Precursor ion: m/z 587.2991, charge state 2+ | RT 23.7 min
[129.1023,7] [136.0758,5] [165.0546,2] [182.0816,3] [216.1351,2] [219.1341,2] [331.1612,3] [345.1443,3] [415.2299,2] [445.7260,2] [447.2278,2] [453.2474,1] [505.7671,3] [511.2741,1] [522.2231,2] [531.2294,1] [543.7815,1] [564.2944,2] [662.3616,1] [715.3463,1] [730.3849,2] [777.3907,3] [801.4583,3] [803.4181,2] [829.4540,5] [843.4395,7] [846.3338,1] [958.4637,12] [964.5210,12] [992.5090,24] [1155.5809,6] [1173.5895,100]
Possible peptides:
- SKDKRDVYY | 99%
Mods: none
Monoisotopic mass: 1172.5826 Da
Mass error: +0.9 ppm
Matched intensity: 84%
Bonds covered: 7 of 8
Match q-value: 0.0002
Source protein: tRNA (cytidine(32)/guanosine(34)-2'-O)-methyltransferase (FTSJ1, Q9UET6)
Measured neutral mass: 1172.584 Da
Order taken from the database: R5-D6
Annotated peaks: y1 at 182.0816, y2 at 345.1443, y5 at 715.3463, y6 at 843.4395, y7 at 958.4637, y8++ at 543.7815, b2 at 216.1351, b3 at 331.1612, b6 at 730.3849, b7 at 829.4540, b7++ at 415.2299, b8 at 992.5090, a7 at 801.4583, a8 at 964.5210, prec at 1173.5895, imm(Y) at 136.0758

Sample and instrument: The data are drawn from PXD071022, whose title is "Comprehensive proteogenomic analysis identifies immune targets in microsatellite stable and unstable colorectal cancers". Organism of origin: Homo sapiens. Sample conditions: material: primary tumor tissue (colon); clinical group: colorectal adenocarcinoma; extract: HLA class I peptides (W6/32 immunoprecipitation). There was no protease digestion in this experiment. The instrument was Orbitrap Ascend.